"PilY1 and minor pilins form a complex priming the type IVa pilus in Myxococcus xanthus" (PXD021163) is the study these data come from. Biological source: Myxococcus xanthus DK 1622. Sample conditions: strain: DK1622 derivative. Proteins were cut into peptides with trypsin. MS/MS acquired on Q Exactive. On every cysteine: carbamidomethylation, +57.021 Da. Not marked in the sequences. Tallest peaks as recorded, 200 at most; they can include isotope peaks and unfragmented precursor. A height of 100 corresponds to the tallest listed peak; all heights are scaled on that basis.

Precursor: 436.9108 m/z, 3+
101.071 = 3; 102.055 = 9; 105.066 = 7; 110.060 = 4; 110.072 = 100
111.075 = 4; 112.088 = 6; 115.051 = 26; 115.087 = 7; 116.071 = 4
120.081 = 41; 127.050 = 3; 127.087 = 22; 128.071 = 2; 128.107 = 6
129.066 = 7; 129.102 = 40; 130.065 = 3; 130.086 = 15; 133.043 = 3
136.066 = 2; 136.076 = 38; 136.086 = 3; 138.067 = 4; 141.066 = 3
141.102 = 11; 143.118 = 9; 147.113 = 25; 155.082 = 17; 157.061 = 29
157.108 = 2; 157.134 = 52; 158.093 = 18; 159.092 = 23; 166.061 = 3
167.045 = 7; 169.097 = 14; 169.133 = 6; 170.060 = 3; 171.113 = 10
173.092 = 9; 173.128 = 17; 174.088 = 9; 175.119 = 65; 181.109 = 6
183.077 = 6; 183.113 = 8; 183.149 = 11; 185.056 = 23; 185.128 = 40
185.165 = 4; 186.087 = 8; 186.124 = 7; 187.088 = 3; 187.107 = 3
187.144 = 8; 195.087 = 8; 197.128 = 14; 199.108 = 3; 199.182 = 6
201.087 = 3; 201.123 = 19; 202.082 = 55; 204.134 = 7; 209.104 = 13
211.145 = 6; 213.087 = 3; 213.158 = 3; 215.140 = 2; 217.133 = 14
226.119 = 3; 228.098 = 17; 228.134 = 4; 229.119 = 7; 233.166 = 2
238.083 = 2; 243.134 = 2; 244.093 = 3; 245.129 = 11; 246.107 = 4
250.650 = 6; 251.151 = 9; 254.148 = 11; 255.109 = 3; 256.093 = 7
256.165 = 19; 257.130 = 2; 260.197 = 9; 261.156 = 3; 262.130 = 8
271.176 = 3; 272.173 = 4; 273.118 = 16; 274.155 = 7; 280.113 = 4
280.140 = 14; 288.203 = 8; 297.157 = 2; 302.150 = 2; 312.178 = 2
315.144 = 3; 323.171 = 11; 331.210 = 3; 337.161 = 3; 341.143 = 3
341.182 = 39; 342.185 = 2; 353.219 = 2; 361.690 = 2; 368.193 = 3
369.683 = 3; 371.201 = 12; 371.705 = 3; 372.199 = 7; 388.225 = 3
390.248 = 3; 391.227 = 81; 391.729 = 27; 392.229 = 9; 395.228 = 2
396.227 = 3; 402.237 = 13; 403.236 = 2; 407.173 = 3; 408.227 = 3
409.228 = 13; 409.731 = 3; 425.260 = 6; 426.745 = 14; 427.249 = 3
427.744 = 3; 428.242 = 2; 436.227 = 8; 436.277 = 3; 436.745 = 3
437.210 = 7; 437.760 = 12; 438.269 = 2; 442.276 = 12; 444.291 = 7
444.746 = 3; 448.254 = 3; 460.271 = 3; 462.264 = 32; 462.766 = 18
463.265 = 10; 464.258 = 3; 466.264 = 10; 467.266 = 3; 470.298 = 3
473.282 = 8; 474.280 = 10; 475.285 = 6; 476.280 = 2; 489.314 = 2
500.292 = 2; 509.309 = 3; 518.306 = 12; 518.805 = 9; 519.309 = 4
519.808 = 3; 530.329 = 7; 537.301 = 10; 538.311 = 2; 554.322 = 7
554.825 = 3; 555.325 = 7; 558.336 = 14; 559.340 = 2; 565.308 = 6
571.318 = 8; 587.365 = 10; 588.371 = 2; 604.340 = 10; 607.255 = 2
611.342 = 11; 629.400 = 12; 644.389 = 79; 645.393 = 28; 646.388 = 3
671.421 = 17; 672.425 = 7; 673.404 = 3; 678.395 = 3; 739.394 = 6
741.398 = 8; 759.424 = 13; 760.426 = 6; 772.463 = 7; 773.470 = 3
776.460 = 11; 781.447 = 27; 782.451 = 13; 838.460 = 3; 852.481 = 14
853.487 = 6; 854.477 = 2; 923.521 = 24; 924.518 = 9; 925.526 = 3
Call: SNAIAAHGLWLR
Certainty: confident
Also possible: n/a
Modified residues: none
Chemical formula: C59H93N19O15
Matched intensity: 40%
Cleavages seen: 11 of 11
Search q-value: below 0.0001
Source protein: 3-isopropylmalate dehydrogenase (MXAN_1283, Q1DCT3)
Location: 188-199
Species: Myxococcus xanthus
Precursor neutral mass: 1307.711 Da
Labelled peaks:
imm H 110.072
imm H isotope 111.075
imm R-NH3 112.088
y1-H2O 157.108
y1-NH3 158.093
imm W 159.092
a2 174.088
y1 175.119
b2-NH3 185.056
b2 202.082
b3-H2O 255.109
b3-NH3 256.093
int. AIA 256.165
y2-NH3 271.176
b3 273.118
int. AAH 280.140
y2 288.203
int. AAHG 337.161
b4-H2O 368.193
y6++ 391.227
y6++ isotope 391.729
y6++ 2nd isotope 392.229
y7++ 426.745
y7++ isotope 427.249
y8++ 462.264
y8++ isotope 462.766
y8++ 2nd isotope 463.265
y3 474.280
y3 isotope 475.285
y10++ 554.322
y10++ isotope 554.825
y4 587.365
y4 isotope 588.371
y11++ 611.342
y5 644.389
y5 isotope 645.393
y6 781.447
y6 isotope 782.451
y7 852.481
y7 isotope 853.487
y8 923.521
y8 isotope 924.518
Apparently also in the isolation window: PPLSAAPALALHDVSKR, charge 4, m/z 436.50; its peaks: y3 390.248, b4 395.228, b5 466.264, y4 489.314, b6 537.301, y5 604.340, y6 741.398, y7 854.477, y8 925.526